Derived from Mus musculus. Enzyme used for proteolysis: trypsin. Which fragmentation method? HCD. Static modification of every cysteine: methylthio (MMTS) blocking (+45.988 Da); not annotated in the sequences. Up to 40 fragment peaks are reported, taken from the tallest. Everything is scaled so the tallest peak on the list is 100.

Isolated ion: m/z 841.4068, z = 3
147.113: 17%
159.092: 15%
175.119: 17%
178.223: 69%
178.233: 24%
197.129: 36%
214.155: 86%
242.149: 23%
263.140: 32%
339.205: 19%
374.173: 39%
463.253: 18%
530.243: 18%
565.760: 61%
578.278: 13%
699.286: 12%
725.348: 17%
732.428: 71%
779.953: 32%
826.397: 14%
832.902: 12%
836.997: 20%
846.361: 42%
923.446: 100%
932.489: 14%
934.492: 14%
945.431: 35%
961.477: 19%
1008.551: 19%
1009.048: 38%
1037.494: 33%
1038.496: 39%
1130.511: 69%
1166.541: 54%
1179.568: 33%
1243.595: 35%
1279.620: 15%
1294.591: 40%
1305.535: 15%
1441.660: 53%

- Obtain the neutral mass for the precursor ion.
  Mass (neutral) 2521.199 Da, computed as (m/z − 1.00728) × 3.

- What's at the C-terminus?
  That is lysine (K).

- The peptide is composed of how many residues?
  21 amino acid residues.

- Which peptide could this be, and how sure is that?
  N[Deamidated]HM[Oxidation]WIFVNALIENPTFDSQTK - probable

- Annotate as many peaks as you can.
  923.45 y8, 1130.51 b9, 565.76 b9++, 1166.54 y10, 846.36 b6, 1038.50 y9 isotope, 945.43 b7, 1243.60 b10, 1037.49 y9, 530.24 b8++, 463.25 y4, 725.35 y6, 147.11 y1, 1279.62 y11, 159.09 W immonium, 826.40 y7, 578.28 y5

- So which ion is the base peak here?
  m/z 923.446: y8, the last 8 residues (PTFDSQTK), charge 1+.

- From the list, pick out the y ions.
  y1, y4, y5, y6, y7, y8, y9, y10 and y11.